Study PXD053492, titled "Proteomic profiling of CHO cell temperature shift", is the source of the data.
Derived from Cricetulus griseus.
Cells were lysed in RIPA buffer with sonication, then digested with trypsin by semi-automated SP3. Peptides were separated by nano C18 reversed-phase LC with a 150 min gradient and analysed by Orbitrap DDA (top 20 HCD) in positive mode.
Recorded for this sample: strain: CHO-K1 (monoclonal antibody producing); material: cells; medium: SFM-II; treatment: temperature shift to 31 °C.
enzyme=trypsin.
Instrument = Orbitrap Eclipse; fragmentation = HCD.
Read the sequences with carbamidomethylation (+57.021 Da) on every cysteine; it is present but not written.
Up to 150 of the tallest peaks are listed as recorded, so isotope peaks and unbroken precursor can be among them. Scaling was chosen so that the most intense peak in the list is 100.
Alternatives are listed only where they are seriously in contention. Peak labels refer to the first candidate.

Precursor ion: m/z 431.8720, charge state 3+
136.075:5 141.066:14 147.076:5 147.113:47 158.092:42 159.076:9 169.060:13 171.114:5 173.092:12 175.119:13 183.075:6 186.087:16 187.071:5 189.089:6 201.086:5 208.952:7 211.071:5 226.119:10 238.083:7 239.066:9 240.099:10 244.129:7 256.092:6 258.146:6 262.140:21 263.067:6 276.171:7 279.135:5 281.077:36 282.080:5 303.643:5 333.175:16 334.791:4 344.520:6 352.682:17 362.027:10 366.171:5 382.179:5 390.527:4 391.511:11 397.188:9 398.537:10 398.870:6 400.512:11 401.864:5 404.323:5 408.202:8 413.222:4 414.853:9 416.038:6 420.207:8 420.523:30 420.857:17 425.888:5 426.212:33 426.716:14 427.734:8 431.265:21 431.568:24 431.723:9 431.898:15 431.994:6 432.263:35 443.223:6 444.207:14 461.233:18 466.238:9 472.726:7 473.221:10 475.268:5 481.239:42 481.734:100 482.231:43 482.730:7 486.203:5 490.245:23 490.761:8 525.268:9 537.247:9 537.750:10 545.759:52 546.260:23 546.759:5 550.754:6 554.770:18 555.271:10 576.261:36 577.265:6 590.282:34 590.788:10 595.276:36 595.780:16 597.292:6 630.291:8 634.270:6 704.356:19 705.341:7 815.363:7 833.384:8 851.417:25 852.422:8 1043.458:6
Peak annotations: {"147.113": "y1", "158.092": "a2", "159.076": "internal AD-CO", "169.060": "b2-NH3", "173.092": "internal AE-CO", "183.075": "internal AE-H2O", "186.087": "b2", "187.071": "internal AD", "201.086": "internal AE", "244.129": "y2-H2O", "262.140": "y2", "276.171": "internal FK", "333.175": "y3", "352.682": "y6++", "426.212": "y7++", "426.716": "y7++ isotope", "443.223": "y4-H2O", "444.207": "y4-NH3", "461.233": "y4", "481.239": "y8-H2O++", "481.734": "y8-NH3++", "482.231": "y8-NH3++ isotope", "482.730": "y8-NH3++ 2nd isotope", "490.245": "y8++", "545.759": "y9-H2O++", "546.260": "y9-H2O++ isotope", "546.759": "y9-H2O++ 2nd isotope", "554.770": "y9++", "555.271": "y9++ isotope", "576.261": "y5", "577.265": "y5 isotope", "590.282": "y10++", "590.788": "y10++ isotope", "704.356": "y6", "815.363": "b7-H2O", "833.384": "b7", "851.417": "y7", "852.422": "y7 isotope"}
ID: NAEQFKDQADK [99%]
Precursor error: -4.3 ppm
Explained intensity: 56%
Cleavages seen: 10 of 10
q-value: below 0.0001
Measured neutral mass: 1292.594 Da